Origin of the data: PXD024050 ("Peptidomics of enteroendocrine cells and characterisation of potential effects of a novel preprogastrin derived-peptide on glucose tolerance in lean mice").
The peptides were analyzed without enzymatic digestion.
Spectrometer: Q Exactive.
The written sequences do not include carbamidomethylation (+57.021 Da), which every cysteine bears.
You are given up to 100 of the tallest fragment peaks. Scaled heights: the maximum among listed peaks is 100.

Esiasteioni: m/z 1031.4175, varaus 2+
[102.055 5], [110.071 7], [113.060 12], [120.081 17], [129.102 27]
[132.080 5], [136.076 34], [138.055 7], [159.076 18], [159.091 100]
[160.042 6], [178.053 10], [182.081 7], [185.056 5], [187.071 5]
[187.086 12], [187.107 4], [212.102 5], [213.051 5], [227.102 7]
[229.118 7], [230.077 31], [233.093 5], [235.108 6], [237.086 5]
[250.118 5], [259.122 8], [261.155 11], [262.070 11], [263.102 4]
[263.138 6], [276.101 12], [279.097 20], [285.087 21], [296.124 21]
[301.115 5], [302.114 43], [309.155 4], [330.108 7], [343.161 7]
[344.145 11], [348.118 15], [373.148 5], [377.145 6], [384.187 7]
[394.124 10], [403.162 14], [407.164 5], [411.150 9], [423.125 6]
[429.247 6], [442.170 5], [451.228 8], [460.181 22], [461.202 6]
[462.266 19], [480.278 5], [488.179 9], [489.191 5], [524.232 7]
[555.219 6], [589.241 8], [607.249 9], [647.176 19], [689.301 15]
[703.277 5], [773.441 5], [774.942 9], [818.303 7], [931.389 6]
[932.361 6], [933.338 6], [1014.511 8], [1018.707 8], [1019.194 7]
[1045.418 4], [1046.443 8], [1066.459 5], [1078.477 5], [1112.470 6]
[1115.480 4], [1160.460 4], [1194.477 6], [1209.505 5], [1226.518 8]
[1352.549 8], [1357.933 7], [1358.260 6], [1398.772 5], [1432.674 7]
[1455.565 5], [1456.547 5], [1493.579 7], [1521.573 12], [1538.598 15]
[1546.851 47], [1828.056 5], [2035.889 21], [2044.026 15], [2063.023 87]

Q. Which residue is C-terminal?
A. Tyrosine (Y)

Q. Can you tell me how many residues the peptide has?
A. Number of residues: 17.

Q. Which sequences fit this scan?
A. SAWDFNDNKCNGEIDNY (99%)

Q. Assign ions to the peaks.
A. imm E 102.055, imm F 120.081, imm Y 136.076, b2 159.076, imm W 159.091, y1 182.081, y2-17 279.097, y2 296.124, internal-NGE 301.115, internal-IDN 343.161, internal-AWD 373.148, internal-DFN 377.145, y3-17 394.124, y3 411.150, b4-18 442.170, b4 460.181, y4 524.232, b5-18 589.241, b5 607.249, b6-18 703.277, b7-18 818.303, b8-18 932.361, b8-17 933.338, b9 1078.477, y9 1112.470, y10 1226.518, b11 1352.549, y12 1455.565, b13-17 1521.573, b13 1538.598

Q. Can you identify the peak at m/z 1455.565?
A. The peak at m/z 1455.565 is assigned to y12, which represents the last 12 residues (NDNKCNGEIDNY), charge 1+.

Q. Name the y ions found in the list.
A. y1, y2, y3, y4, y9, y10 and y12.

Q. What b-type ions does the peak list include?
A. b2, b4, b5, b9, b11 and b13.

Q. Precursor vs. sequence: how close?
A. The deviation from the calculated m/z of 1031.4158 is +1.7 ppm.